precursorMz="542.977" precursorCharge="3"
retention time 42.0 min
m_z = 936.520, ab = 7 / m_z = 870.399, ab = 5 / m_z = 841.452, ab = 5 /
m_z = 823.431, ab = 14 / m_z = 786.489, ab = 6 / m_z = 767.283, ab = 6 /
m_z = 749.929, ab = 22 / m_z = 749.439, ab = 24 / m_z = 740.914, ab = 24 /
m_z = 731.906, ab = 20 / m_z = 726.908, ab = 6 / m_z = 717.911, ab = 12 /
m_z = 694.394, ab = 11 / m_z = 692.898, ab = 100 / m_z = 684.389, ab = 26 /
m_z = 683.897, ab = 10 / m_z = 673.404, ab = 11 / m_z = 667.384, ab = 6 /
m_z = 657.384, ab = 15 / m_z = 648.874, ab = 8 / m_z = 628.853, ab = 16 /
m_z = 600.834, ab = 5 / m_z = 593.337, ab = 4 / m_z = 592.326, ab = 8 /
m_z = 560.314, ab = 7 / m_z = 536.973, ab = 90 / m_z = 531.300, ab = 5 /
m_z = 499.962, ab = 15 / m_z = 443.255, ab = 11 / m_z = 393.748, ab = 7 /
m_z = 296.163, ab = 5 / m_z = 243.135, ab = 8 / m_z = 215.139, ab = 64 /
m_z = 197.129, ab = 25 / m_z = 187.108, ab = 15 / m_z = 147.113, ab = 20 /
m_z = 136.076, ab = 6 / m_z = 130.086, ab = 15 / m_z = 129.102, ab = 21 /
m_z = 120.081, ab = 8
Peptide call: ELALREELIRQEK
Reliability: 0.99
Next best: none
Theoretical neutral mass: 1625.9101 Da | Share of listed intensity explained: 80% | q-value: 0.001
Identified fragments:
m_z = 936.520, ab = 7, assignment = b8-H2O / m_z = 870.399, ab = 5, assignment = unknown / m_z = 841.452, ab = 5, assignment = b7 /
m_z = 823.431, ab = 14, assignment = b7-H2O / m_z = 786.489, ab = 6, assignment = y6 / m_z = 767.283, ab = 6, assignment = unknown /
m_z = 749.929, ab = 22, assignment = unknown / m_z = 749.439, ab = 24, assignment = y12^2 / m_z = 740.914, ab = 24, assignment = b12^2 /
m_z = 731.906, ab = 20, assignment = b12-H2O^2 / m_z = 726.908, ab = 6, assignment = unknown / m_z = 717.911, ab = 12, assignment = unknown /
m_z = 694.394, ab = 11, assignment = b6-H2O / m_z = 692.898, ab = 100, assignment = y11^2 / m_z = 684.389, ab = 26, assignment = y11-NH3^2 /
m_z = 683.897, ab = 10, assignment = y11-H2O^2 / m_z = 673.404, ab = 11, assignment = y5 / m_z = 667.384, ab = 6, assignment = b11-H2O^2 /
m_z = 657.384, ab = 15, assignment = y10^2 / m_z = 648.874, ab = 8, assignment = y10-NH3^2 / m_z = 628.853, ab = 16, assignment = unknown /
m_z = 600.834, ab = 5, assignment = y9^2 / m_z = 593.337, ab = 4, assignment = unknown / m_z = 592.326, ab = 8, assignment = y9-NH3^2 /
m_z = 560.314, ab = 7, assignment = y4 / m_z = 536.973, ab = 90, assignment = precursor-H2O^3 / m_z = 531.300, ab = 5, assignment = unknown /
m_z = 499.962, ab = 15, assignment = y12^3 / m_z = 443.255, ab = 11, assignment = unknown / m_z = 393.748, ab = 7, assignment = y6^2 /
m_z = 296.163, ab = 5, assignment = b3-H2O / m_z = 243.135, ab = 8, assignment = b2 / m_z = 215.139, ab = 64, assignment = a2 /
m_z = 197.129, ab = 25, assignment = unknown / m_z = 187.108, ab = 15, assignment = unknown / m_z = 147.113, ab = 20, assignment = y1 /
m_z = 136.076, ab = 6, assignment = unknown / m_z = 130.086, ab = 15, assignment = y1-NH3 / m_z = 129.102, ab = 21, assignment = y1-H2O /
m_z = 120.081, ab = 8, assignment = unknown

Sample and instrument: The protease used was trypsin. Instrument | Q Exactive HF.